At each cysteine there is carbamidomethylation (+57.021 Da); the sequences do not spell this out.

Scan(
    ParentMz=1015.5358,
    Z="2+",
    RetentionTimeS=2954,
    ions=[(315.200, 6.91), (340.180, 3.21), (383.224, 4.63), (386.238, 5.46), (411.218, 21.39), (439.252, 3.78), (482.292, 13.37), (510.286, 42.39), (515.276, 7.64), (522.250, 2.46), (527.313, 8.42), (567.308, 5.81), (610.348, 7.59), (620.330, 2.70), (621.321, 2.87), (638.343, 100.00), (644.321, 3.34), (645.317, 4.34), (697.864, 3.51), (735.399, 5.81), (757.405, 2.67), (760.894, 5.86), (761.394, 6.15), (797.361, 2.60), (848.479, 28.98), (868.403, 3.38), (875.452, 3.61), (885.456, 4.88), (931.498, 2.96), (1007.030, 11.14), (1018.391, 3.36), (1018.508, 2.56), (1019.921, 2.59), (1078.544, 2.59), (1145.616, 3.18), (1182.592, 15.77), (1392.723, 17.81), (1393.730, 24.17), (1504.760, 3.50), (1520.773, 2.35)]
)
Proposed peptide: APIEVQPLPAEGALEEAPAK
ID confidence: very high, 99%
Mods: none | Formula: C91H148N22O30 | Calculated monoisotopic mass: 2029.0732 Da | Error: -7.9 ppm | Share of listed intensity explained: 89% | Bond coverage: 12 of 19 | Residues whose order the peaks leave open: A1-P2, I3-E4, P9-E11, G12-A13, P18-K20
Annotated peaks:
315.200	y(3)
386.238	y(4)
515.276	y(5)
644.321	y(6)
757.405	y(7)
885.456	y(9)
1182.592	y(12)
1392.723	y(14)
1520.773	y(15)
760.894	y(15)^2
931.498	y(18)^2
411.218	b(4)
510.286	b(5)
638.343	b(6)
735.399	b(7)
848.479	b(8)
1145.616	b(11)
620.330	b(6)-H2O
621.321	b(6)-NH3
383.224	a(4)
482.292	a(5)
610.348	a(6)
1007.030	p-NH3^2
340.180	PIE internal
439.252	PIEV internal
567.308	PIEVQ internal
761.394	y(15)^2 iso1
1393.730	y(14) iso1

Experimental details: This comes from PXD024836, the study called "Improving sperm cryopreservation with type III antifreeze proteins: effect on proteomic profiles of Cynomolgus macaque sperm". Sample conditions: organism: Macaca fascicularis; material: sperm. Cleaved with trypsin. Analysis was carried out on timsTOF Pro.